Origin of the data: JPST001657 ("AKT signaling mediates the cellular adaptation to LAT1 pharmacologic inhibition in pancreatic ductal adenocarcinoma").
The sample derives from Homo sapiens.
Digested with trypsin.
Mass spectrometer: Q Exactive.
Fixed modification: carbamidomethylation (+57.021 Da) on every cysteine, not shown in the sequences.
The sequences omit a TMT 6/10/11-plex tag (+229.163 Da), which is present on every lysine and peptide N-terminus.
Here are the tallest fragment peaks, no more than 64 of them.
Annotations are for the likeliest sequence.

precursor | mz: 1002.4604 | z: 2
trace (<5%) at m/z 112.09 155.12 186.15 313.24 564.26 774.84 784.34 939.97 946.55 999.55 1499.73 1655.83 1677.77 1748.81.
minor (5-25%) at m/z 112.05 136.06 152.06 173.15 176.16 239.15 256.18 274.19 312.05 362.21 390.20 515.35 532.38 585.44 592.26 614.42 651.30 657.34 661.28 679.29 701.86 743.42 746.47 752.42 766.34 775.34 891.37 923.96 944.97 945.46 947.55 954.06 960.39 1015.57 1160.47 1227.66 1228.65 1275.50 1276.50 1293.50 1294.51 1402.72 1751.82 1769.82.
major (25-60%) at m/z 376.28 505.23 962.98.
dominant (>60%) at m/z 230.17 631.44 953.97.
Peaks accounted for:
376.28: y1+ +K
532.38: y2+ +R
631.44: y3+ +V
746.47: y4+ +D
946.55: y6+ +AE
390.20: b1+ +C
505.23: b2+ +D
592.26: b3+ +S
679.29: b4+ +S
891.37: b6+ +PD
515.35: y2-NH3+
614.42: y3-NH3+
1015.57: y7-H3PO4+
1227.66: y9-H3PO4+
661.28: b4-H2O+
960.39: b7-H3PO4+
1160.47: b9-H3PO4+
1275.50: b10-H3PO4+
362.21: a1+
564.26: a3+
651.30: a4+
112.09: imm(R-NH3)
230.17: tag ion
Best hit: CDSSPDS[+79.9663]AEDVRK, 99%
Modifications: phosphorylation on S7; Elemental formula: C72[13C]8H133N20[15N]2O33PS; Monoisotopic mass: 2002.9073 Da; Bond coverage: 10 of 12; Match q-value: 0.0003